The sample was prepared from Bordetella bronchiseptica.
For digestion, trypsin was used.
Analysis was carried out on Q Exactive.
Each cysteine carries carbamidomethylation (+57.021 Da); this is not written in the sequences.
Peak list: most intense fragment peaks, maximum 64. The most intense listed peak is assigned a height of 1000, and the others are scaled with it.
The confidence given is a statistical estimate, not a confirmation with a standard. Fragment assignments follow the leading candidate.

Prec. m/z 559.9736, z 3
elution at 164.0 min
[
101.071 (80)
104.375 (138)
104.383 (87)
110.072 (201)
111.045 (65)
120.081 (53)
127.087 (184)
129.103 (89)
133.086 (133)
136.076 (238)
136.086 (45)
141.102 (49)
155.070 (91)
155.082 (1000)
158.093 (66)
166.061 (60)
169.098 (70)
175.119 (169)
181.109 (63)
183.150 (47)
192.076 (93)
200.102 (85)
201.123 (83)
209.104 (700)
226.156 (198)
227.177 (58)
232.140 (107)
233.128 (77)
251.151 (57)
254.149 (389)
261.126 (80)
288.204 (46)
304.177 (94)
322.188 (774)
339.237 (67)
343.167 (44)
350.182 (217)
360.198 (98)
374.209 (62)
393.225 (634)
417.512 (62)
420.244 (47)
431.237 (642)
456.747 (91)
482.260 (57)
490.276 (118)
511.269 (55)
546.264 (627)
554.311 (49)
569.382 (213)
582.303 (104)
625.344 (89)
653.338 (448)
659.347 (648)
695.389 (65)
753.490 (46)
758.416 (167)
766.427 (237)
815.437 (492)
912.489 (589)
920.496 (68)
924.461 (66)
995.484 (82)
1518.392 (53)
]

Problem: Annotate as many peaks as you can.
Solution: [(101.071, "immonium Q"), (110.072, "immonium H"), (127.087, "internal PG-CO"), (136.076, "immonium Y"), (141.102, "internal AP-CO"), (155.082, "internal PG"), (158.093, "y1-NH3"), (169.098, "internal AP"), (175.119, "y1"), (181.109, "a2"), (200.102, "internal AQ"), (209.104, "b2"), (232.140, "y2"), (251.151, "internal HL"), (254.149, "internal PGV"), (304.177, "b3-H2O"), (322.188, "b3"), (360.198, "y3"), (374.209, "internal PYL"), (393.225, "b4"), (431.237, "y4"), (456.747, "y9++"), (482.260, "internal PGVLD"), (490.276, "b5"), (546.264, "y5"), (625.344, "a6"), (653.338, "b6"), (659.347, "y6"), (758.416, "y7"), (766.427, "b7"), (815.437, "y8"), (912.489, "y9"), (920.496, "b9")]

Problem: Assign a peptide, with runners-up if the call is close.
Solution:
  AHLAPYLPGVLDAQGR, confident

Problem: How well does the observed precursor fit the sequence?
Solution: The theoretical m/z is 559.9739, which gives an error of -0.5 ppm.

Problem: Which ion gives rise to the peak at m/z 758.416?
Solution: m/z 758.416 = y7; the last 7 residues (VLDAQGR), charge 1+.

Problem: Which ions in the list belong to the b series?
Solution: b2, b3, b4, b5, b6, b7 and b9.